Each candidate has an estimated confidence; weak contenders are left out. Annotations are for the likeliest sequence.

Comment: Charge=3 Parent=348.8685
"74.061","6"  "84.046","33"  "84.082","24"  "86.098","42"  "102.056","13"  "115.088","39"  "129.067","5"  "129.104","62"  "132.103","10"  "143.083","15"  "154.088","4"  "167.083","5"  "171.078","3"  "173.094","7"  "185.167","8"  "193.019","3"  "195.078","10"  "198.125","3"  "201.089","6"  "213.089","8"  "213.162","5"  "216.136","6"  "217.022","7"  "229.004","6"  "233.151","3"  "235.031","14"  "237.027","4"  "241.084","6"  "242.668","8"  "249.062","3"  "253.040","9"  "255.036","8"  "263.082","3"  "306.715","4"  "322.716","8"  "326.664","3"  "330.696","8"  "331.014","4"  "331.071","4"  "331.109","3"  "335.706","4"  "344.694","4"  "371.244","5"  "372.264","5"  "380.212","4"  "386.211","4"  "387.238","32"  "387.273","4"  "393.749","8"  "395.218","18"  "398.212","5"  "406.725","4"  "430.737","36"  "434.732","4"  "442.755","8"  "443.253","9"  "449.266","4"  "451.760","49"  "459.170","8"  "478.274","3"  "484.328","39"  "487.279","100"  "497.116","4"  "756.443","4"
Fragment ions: 132.103 = y1 +L, 233.151 = y2 +T, 322.716 = y5++ +RVR, 387.238 = y6++ +E, 451.760 = y7++ +E, 487.279 = y8++ +A, 143.083 = b2 +AA, 406.725 = b7++, 371.244 = y3-H2O, 756.443 = y6-NH3, 442.755 = y7-H2O++, 478.274 = y8-H2O++, 398.212 = b7-NH3++, 115.088 = a2, 173.094 = internal-AE-CO, 201.089 = internal-AE, 74.061 = immonium T, 84.046 = immonium E-H2O, 86.098 = immonium L/I, 102.056 = immonium E
Matches: {"AAEERVRTL": "99%"}
Molecular formula: C43H77N15O15
Mass error: +10.8 ppm
Share of listed intensity explained: 50%
Cleavages seen: 6 of 8
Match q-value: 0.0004
Source protein: Centriolin (CNTRL, Q7Z7A1)
Residues: 1998-2006
Organism: Homo sapiens

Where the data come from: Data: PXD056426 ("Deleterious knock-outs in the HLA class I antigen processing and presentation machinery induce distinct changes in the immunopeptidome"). Species: Homo sapiens. The study examines how knocking out single genes of the HLA class I antigen processing and presentation machinery (B2M, TAP1, TAP2, TAPBP, IRF2, PDIA3, ERAP1, GANAB, SPPL3, CANX, CALR) in isogenic HAP1 cells changes the presented immunopeptidome compared with wild type cells. Three biological replicates per clone were immunoprecipitated for HLA-I peptides and measured by DDA and DIA, alongside shotgun proteomics. The sample: strain: HAP1; material: cultured cells; extract: HLA class I immunopeptides (W6/32 immunoprecipitation). No protease step here; the peptides were measured undigested. Spectra were acquired by HCD fragmentation; the instrument was Q Exactive HF.